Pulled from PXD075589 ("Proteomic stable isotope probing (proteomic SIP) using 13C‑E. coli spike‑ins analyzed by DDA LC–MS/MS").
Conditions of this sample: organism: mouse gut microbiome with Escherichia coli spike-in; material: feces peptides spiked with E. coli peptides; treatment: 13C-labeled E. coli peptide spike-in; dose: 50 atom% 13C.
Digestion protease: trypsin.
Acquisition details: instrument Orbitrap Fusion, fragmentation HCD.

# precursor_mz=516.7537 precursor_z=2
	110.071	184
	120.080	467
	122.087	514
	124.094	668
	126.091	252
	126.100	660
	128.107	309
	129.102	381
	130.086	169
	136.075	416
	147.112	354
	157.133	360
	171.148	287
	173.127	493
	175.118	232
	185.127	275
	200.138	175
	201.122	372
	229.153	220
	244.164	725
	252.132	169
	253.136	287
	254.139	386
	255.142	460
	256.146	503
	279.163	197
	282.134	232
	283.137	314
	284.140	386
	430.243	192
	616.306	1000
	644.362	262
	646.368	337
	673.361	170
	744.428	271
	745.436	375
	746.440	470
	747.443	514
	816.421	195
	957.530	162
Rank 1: ESSIGEWPK - 0.99
Chemical formula: C46H69N11O16
Calculated mass: 1031.4924 Da
Explained intensity: 21%
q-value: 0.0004
Fragment ions: y1-H2O 129.102, y1-NH3 130.086, y1 147.112, y2 244.164, y3 430.243, y5 616.306, y7 816.421